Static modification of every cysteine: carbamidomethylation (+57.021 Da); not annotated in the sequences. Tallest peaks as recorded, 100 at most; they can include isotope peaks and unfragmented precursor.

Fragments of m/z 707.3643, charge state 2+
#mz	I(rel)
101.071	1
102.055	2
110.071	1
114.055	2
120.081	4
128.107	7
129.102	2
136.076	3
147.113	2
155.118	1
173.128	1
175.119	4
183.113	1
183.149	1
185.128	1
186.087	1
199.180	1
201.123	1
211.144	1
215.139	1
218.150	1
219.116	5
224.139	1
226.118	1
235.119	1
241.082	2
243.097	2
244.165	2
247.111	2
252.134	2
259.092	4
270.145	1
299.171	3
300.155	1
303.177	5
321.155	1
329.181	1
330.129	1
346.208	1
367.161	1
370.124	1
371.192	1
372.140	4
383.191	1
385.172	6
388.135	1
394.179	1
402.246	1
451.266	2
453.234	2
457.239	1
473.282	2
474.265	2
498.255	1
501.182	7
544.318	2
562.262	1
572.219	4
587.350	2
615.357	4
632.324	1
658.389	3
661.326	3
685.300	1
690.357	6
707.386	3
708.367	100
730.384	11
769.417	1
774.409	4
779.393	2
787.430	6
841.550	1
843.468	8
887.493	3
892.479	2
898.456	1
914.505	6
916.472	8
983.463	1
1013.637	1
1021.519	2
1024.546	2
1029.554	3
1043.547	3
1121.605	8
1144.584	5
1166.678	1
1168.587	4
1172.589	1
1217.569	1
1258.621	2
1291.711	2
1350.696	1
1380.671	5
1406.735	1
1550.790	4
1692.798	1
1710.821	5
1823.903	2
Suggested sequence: [+42.0106]-LNDLEEALQQAK, very likely, 85%
Formula: C60H100N16O23
Mass error: -0.5 ppm
Explained intensity: 19%
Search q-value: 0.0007
Observed mass: 1412.714 Da
Residues the ladder does not order: none
Peaks accounted for: 916.472 y8+; 128.107 a1+; 385.172 b3+; 787.430 y7+; 1144.584 y10+; 1029.554 y9+; 658.389 y6+; 102.055 immonium E; 1258.621 y11+; 587.350 y5+; 147.113 y1+; 129.102 y1-H2O+; 474.265 y4+; 252.134 b2-H2O+; 270.145 b2+; 898.456 y8-H2O+; 101.071 immonium Q; 367.161 b3-H2O+; 346.208 y3+; 201.123 y2-NH3+; 330.129 EEA internal; 218.150 y2+; 457.239 y4-NH3+; 329.181 y3-NH3+; 498.255 b4+; 769.417 y7-H2O+

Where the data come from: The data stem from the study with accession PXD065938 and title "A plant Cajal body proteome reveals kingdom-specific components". The sample was taken from Nicotiana benthamiana. The sample: material: leaf nuclear fractions and isolated Cajal bodies; extract: fluorescence-activated sorted nuclei and particles, crosslink reversed; method: label-free, Orbitrap Exploris 480, top20 HCD; pooled peak list. Digestion was done with trypsin. Note that fragments of known charge are reported as if singly charged.